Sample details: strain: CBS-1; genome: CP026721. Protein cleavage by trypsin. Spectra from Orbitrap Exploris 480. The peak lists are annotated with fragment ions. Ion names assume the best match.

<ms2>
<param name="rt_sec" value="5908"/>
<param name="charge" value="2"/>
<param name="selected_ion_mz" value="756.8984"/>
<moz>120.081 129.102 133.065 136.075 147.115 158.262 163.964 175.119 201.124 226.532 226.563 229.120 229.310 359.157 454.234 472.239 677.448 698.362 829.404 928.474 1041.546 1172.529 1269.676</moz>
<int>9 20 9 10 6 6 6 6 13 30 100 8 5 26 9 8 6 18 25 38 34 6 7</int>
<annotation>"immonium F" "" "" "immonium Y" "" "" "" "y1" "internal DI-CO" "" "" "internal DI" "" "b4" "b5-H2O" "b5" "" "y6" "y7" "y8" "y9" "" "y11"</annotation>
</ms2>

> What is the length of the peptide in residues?
Length: 14 residues.

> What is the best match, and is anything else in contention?
SGVDILVMGYGVFR (firm, 99%)

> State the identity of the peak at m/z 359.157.
Ion b4 is the peak at m/z 359.157: the first 4 residues (SGVD), charge 1+.

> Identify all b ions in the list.
b4 and b5.